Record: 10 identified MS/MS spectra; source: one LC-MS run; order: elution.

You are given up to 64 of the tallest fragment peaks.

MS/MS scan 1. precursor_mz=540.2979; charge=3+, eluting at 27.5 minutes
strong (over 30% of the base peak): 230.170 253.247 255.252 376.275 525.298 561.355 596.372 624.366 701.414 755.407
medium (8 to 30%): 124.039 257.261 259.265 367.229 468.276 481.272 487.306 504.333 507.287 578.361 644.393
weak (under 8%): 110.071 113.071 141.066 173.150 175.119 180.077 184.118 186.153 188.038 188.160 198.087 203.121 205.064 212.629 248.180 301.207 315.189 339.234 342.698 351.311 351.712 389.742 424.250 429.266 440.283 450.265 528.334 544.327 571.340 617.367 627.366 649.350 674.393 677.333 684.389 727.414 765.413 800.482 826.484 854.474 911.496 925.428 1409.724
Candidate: (+229.16)-HTGVMVGM(+15.99)GQK(+229.16)
Match confidence: 99%
Theoretical neutral mass: 1617.8737 Da | Order not fixed by the main ion series: none
Annotated peaks:
376.275,y1
504.333,y2
561.355,y3
765.413,y5
367.229,b1
184.118,b1++
468.276,b2
525.298,b3
624.366,b4
755.407,b5
854.474,b6
911.496,b7
487.306,y2-NH3
544.327,y3-NH3
644.393,y4-CH4SO
701.414,y5-CH4SO
800.482,y6-CH4SO
450.265,b2-H2O
507.287,b3-H2O
339.234,a1
440.283,a2
596.372,a4
727.414,a5
826.484,a6
205.064,internal GM(+15.99)
110.071,imm(H)
230.170,whole tag

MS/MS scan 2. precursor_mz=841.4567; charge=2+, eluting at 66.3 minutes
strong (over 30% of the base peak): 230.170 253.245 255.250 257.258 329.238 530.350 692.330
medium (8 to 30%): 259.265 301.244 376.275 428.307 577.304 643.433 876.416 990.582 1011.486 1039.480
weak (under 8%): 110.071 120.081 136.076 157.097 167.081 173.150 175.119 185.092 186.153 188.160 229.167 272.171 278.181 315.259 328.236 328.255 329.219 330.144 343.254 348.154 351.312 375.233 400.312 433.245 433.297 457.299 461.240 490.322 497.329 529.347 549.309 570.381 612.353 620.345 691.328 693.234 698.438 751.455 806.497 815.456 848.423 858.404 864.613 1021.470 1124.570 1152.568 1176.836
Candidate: [+229.1629]-VVC[+45.9877]DPSYLPGK[+229.1629]
Match confidence: 90%
Organism: Pisum sativum
Annotated peaks:
376.275,y1
433.297,y2
530.350,y3
643.433,y4
806.497,y5
990.582,y7
329.238,b1
428.307,b2
577.304,b3
692.330,b4
876.416,b6
1039.480,b7
1152.568,b8
858.404,b6-H2O
1021.470,b7-H2O
301.244,a1
400.312,a2
549.309,a3
848.423,a6
1011.486,a7
1124.570,a8
157.097,internal PS-CO
167.081,internal PS-H2O
185.092,internal PS
330.144,internal PSY-H2O
348.154,internal PSY
461.240,internal PSYL
136.076,imm(Y)
230.170,whole tag

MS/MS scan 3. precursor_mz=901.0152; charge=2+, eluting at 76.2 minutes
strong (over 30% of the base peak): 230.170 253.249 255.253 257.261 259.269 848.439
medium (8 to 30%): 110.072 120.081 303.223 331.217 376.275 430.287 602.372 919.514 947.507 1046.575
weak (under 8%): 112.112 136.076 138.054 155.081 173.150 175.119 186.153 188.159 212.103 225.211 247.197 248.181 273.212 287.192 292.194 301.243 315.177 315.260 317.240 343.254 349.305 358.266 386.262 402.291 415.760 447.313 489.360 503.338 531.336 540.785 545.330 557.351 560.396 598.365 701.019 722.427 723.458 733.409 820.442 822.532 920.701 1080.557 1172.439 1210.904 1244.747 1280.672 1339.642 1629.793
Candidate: (+229.16)-TVTSM(+15.99)DVVYALK(+229.16)
Match confidence: 90%
Theoretical neutral mass: 1800.0109 Da | Organism: Pisum sativum | Order not fixed by the main ion series: S4-V7
Annotated peaks:
376.275,y1
489.360,y2
560.396,y3
723.458,y4
822.532,y5
331.217,b1
430.287,b2
531.336,b3
358.266,y1-H2O
303.223,a1
402.291,a2
503.338,a3
136.076,imm(Y)
230.170,whole tag

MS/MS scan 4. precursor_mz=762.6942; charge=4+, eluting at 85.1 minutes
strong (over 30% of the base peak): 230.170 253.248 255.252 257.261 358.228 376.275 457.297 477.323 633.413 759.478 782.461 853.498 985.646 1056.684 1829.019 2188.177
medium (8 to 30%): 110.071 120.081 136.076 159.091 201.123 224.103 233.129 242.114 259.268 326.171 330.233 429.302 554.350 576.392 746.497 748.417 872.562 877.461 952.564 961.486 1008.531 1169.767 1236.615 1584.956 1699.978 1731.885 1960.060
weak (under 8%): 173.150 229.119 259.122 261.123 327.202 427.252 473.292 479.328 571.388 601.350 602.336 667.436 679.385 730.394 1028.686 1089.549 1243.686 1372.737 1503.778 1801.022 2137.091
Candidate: (+229.16)-QVPIDAVFQK(+229.16)DEMIDIIGVTK(+229.16) selected as M+1
Match confidence: 90%
Theoretical neutral mass: 3045.7393 Da | Order not fixed by the main ion series: F8-K10, I14-D15
Annotated peaks:
376.275,y1
477.323,y2
576.392,y3
633.413,y4
746.497,y5
358.228,b1
457.297,b2
554.350,b3
667.436,b4
782.461,b5
853.498,b6
952.564,b7
1584.956,b10
1699.978,b11
1829.019,b12
1960.060,b13
2188.177,b15
330.233,a1
429.302,a2
1801.022,a12
201.123,internal VT
229.119,internal ID
326.171,internal PID
473.292,internal K(+229.16)D
601.350,internal QK(+229.16)D
602.336,internal K(+229.16)DE
730.394,internal QK(+229.16)DE
748.417,internal FQK(+229.16)D
120.081,imm(F)
230.170,whole tag

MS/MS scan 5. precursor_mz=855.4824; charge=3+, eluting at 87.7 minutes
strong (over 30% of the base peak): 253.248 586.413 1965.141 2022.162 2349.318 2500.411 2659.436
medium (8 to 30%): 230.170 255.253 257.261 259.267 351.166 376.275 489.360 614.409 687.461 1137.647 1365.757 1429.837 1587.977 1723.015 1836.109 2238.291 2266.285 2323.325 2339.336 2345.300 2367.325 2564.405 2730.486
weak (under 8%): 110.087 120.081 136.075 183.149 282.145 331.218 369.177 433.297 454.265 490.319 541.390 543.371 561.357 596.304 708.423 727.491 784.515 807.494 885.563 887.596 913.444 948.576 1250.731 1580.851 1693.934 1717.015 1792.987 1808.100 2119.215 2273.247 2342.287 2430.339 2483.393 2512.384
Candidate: (+229.16)-M(+15.99)LNEDELRDAVLLVFANK(+229.16)
Match confidence: 90%
Theoretical neutral mass: 2563.4086 Da | Order not fixed by the main ion series: M1-D5, L7-L13
Annotated peaks:
376.275,y1
490.319,y2
561.357,y3
708.423,y4
807.494,y5
1587.977,y12
1717.015,y13
913.444,b6-CH4SO
1580.851,b12-CH4SO
1693.934,b13-CH4SO
2564.405,precursor
120.081,imm(F)
230.170,whole tag
Likely co-fragmented peptide: (+229.16)-TLVAIGTHDLDK(+229.16)LEGPFTYEALPPSSINFTPLK(+229.16)/5 at m/z 855.28, with y2 489.360, b3 543.371, y3 586.413, b4 614.409, y4 687.461, b5 727.491, b6 784.515, b7 885.563, y6 948.576, b9 1137.647, b10 1250.731, b11 1365.757, b12 1723.015, b13 1836.109, b14 1965.141, b15 2022.162, b16 2119.215, b17 2266.285, b18 2367.325, b20 2659.436, b21 2730.486

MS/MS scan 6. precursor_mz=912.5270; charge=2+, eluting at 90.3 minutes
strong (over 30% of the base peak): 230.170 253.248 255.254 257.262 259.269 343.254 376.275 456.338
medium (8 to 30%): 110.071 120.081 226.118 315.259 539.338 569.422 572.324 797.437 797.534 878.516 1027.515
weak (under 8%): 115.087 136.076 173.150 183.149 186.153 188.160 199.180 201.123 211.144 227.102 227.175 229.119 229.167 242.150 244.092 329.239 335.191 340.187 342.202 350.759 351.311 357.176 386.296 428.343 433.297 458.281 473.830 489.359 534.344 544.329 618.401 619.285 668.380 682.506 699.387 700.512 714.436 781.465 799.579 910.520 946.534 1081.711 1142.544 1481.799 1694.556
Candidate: [+229.1629]-IILLDC[+45.9877]PLEYK[+229.1629]
Match confidence: 90%
Organism: Pisum sativum
Annotated peaks:
376.275,y1
539.338,y2
668.380,y3
781.465,y4
878.516,y5
1027.515,y6
1142.544,y7
1481.799,y10
343.254,b1
456.338,b2
569.422,b3
682.506,b4
797.534,b5
946.534,b6
315.259,a1
428.343,a2
340.187,internal PLE
342.202,internal LLD
136.076,imm(Y)
230.170,whole tag

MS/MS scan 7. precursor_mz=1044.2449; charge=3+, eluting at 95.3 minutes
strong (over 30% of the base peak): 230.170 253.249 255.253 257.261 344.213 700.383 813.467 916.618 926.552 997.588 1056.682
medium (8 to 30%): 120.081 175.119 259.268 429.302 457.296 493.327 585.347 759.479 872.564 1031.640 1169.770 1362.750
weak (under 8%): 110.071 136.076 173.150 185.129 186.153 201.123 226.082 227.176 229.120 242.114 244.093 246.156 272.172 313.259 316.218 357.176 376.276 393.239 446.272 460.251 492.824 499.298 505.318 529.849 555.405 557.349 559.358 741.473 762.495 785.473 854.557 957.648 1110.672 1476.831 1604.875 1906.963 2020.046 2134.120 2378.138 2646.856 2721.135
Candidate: (+229.16)-NLQDIIAILGMDELSEDDK(+229.16)LTVAR
Match confidence: 99%
Theoretical neutral mass: 3129.6997 Da | Order not fixed by the main ion series: Q3-D4, L9-D12, E13-L14, S15-D17, T21-V22
Annotated peaks:
175.119,y1
246.156,y2
446.272,y4
559.358,y5
916.618,y6
1031.640,y7
1362.750,y10
1604.875,y12
2134.120,y17
344.213,b1
457.296,b2
700.383,b4
813.467,b5
926.552,b6
997.588,b7
1110.672,b8
316.218,a1
429.302,a2
785.473,a5
185.129,internal IA
201.123,internal LS
227.176,internal II
229.120,internal DI
244.093,internal QD
357.176,internal LQD
230.170,whole tag

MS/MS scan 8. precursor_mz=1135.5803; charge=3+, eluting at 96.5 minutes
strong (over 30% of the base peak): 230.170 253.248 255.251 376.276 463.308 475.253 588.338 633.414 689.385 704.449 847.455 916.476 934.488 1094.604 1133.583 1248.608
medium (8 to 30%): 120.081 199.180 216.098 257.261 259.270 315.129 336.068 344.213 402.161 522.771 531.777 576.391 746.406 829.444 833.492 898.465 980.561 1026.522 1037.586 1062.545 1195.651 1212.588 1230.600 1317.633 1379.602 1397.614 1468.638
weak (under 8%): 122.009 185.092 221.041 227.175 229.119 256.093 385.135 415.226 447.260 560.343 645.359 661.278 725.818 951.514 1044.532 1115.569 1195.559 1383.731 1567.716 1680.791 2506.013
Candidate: [+229.1629]-NMITGTSQADC[+45.9877]AVLIIDSTTGGFEAGISK[+229.1629]
Match confidence: 90%
Annotated peaks:
376.276,y1
463.308,y2
576.391,y3
633.414,y4
704.449,y5
833.492,y6
980.561,y7
1037.586,y8
1094.604,y9
1195.651,y10
1383.731,y12
344.213,b1
475.253,b2
588.338,b3
689.385,b4
746.406,b5
847.455,b6
934.488,b7
1062.545,b8
1133.583,b9
1248.608,b10
1397.614,b11
1468.638,b12
1567.716,b13
1680.791,b14
829.444,b6-H2O
916.476,b7-H2O
1044.532,b8-H2O
1115.569,b9-H2O
1230.600,b10-H2O
1379.602,b11-H2O
447.260,a2
560.343,a3
199.180,internal LI-CO
216.098,internal SQ
221.041,internal C[+45.9877]A
227.175,internal LI
229.119,internal ID
315.129,internal QAD
336.068,internal ADC[+45.9877]
402.161,internal SQAD
120.081,imm(F)
230.170,whole tag

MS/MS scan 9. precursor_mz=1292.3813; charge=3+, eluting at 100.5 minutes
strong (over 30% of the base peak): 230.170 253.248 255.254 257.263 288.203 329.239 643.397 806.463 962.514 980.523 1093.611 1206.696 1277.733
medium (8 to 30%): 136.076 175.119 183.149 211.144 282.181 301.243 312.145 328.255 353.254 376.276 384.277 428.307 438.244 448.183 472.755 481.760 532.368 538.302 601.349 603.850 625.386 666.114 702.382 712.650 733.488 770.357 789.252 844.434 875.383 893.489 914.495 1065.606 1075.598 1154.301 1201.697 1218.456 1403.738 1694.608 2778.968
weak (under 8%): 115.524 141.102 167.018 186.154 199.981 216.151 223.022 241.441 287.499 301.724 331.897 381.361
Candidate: (+229.16)-VVSQYSSLLAPIAVDSVLSVVDSDK(+229.16)PNMVDLR
Match confidence: 90%
Theoretical neutral mass: 3874.1167 Da | Organism: Pisum sativum | Order not fixed by the main ion series: S3-Q4, P11-D22, S23-D24, P26-D30
Annotated peaks:
175.119,y1
288.203,y2
844.434,y7
1201.697,y8
601.349,y8++
1403.738,y10
702.382,y10++
329.239,b1
428.307,b2
643.397,b4
806.463,b5
893.489,b6
980.523,b7
1093.611,b8
1206.696,b9
1277.733,b10
625.386,b4-H2O
962.514,b7-H2O
1075.598,b8-H2O
301.243,a1
183.149,internal PI-CO
211.144,internal PI
282.181,internal LAP
136.076,imm(Y)
230.170,whole tag

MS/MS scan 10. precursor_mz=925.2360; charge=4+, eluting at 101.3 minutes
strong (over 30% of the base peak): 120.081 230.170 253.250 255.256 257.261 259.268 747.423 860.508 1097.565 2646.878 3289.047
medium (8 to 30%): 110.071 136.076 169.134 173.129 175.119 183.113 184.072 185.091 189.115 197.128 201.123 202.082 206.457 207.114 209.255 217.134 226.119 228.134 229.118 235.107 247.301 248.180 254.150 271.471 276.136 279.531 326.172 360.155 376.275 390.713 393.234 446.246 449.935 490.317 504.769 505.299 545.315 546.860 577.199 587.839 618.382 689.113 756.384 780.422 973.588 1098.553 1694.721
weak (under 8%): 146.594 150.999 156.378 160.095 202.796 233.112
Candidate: (+229.16)-QFIEILNSLGVEPVETVGSPFDPMLHEAIMR
Match confidence: 90%
Theoretical neutral mass: 3696.9098 Da | Organism: Pisum sativum | Order not fixed by the main ion series: Q1-F2, N7-D22, P23-L25, H26-M30
Annotated peaks:
175.119,y1
756.384,y6
1097.565,y9
505.299,b2
618.382,b3
747.423,b4
860.508,b5
973.588,b6
326.172,internal VEP
360.155,internal PFD
110.071,imm(H)
120.081,imm(F)
230.170,whole tag

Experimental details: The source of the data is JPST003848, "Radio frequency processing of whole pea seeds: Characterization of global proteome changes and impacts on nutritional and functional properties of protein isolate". The sample analysed here came from Lathyrus oleraceus subsp. oleraceus. Sample details: material: seed protein isolate. The peptides result from digestion with trypsin. Spectrometer: Q Exactive.